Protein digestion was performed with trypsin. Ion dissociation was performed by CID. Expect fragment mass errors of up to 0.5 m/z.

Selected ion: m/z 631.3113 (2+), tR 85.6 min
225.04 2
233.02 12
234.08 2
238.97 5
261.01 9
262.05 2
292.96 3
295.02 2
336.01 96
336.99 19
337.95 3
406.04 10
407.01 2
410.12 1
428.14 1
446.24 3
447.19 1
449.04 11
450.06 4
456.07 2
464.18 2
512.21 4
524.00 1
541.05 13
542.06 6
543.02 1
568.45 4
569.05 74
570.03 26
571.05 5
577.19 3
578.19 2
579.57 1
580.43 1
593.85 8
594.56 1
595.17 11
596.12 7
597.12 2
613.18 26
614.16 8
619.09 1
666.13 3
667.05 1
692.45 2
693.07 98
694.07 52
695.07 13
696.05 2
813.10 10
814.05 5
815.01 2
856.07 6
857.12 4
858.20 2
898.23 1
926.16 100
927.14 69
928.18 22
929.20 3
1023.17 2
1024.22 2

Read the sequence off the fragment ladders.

The precursor's neutral mass is 1260.608 Da, given m/z 631.3113 and charge 2+.

y series, C-terminal end first, starting from the mass of water plus a proton (19.018):
y2 238.97: +219.95 = possibly G + Y (order not shown)
y3 336.01: +97.04 = P
y4 449.04: +113.03 = L/I
y6 693.07: +244.03 = possibly D + E, or F + P, or L/I + M, or M(+15.99) + P (order not shown)
From the end of the y ladder to the whole peptide (MH+): 568.55 = a gap (residues unknown)

Beginning at a proton (1.007), read the b ions from the N-terminus:
b2 292.96: +291.95 = possibly E + Y (order not shown)
b3 406.04: +113.08 = L/I
b4 569.05: +163.01 = Y
b5 666.13: +97.08 = P
b6 813.10: +146.97 = F
b7 926.16: +113.06 = L/I
Going from the last b ion to the whole peptide (MH+ minus water): 317.44 = possibly M + W (order not shown)

These steps get as far as [gap 291.95]LYPFLP[gap 219.95], leaving the gaps open. Each L may be isoleucine.

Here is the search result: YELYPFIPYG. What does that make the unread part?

The gap of 291.95 is YE, calculated 292.106.
The gap of 219.95 is YG, calculated 220.085.
Total: 1260.607 Da calculated, 1260.608 Da from the precursor.

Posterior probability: 99%
Peak labels:
mz,ion
238.97,y(2)
292.96,b(2)
336.01,y(3)
406.04,b(3)
407.01,b(3) M+1
449.04,y(4)
450.06,y(4) M+1
541.05,a(4)
569.05,b(4)
570.03,b(4) M+1
666.13,b(5)
667.05,b(5) M+1
693.07,y(6)
694.07,y(6) M+1
813.10,b(6)
814.05,b(6) M+1
926.16,b(7)
927.14,b(7) M+1